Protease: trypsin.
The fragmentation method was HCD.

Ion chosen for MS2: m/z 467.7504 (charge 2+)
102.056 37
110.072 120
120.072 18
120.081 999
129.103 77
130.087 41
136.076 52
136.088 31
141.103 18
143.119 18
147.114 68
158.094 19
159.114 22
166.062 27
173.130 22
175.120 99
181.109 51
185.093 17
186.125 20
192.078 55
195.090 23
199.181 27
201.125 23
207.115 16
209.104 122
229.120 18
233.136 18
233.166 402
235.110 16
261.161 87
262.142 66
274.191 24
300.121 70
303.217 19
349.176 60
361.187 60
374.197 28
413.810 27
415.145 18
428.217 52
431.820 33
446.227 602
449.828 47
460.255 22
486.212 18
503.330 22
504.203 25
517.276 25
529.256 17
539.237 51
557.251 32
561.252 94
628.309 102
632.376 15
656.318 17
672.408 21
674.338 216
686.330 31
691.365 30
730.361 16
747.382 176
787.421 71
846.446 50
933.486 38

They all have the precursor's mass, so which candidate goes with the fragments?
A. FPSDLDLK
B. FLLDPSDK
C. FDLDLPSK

B, peptide FLLDPSDK.

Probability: 99%
Matched peaks: 120.081 = imm(F), 129.103 = y1-H2O, 130.087 = y1-NH3, 147.114 = y1, 185.093 = internal-PS, 201.125 = internal-LD-CO, 229.120 = internal-LD, 233.166 = a2, 261.161 = b2, 262.142 = y2, 300.121 = internal-DPS, 349.176 = y3, 415.145 = internal-DPSD, 428.217 = y4-H2O, 446.227 = y4, 561.252 = y5, 674.338 = y6, 787.421 = y7